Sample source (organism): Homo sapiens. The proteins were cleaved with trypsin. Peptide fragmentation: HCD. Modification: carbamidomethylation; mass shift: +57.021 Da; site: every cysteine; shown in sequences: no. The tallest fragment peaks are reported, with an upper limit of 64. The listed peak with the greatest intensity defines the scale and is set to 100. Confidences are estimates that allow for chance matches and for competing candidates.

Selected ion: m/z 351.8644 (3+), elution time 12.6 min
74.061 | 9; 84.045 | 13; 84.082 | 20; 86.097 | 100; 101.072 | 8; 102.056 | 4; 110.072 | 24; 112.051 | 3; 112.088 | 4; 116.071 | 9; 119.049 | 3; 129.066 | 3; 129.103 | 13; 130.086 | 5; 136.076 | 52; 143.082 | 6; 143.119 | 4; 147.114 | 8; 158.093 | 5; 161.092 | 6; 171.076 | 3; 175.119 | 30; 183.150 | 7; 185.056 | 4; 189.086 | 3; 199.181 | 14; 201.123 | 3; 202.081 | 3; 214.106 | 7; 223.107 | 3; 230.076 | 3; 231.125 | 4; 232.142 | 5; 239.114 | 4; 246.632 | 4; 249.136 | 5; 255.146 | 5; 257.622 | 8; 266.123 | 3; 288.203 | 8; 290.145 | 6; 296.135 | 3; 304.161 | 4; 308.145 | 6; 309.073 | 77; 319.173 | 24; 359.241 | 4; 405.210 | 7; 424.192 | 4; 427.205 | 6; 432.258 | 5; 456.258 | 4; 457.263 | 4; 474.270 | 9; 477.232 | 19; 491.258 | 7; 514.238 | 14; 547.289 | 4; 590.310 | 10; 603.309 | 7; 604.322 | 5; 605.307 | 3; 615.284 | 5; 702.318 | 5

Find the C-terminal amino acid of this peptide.
R (arginine).

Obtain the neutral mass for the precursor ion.
The m/z less the proton mass (1.00728), all multiplied by 3, is 1052.571 Da.

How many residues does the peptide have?
Residues: 9.

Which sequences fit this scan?
  KHLQDLSGR | almost certain

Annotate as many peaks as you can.
86.097: imm. L/I
175.119: y1
110.072: imm. H
319.173: y3
84.082: imm. K-NH3
84.045: imm. Q-NH3
101.072: imm. Q
432.258: y4
232.142: y2
249.136: b2-NH3
158.093: y1-NH3
604.322: b5-H2O
547.289: y5
112.088: imm. R-NH3
605.307: b5-NH3
Probable co-eluting peptide: GTHQLYSTSHDR, charge 4, m/z 351.17; its peaks: y2 290.145, b3 296.135, b4 424.192, y3 427.205, y4 514.238, y5 615.284, y6 702.318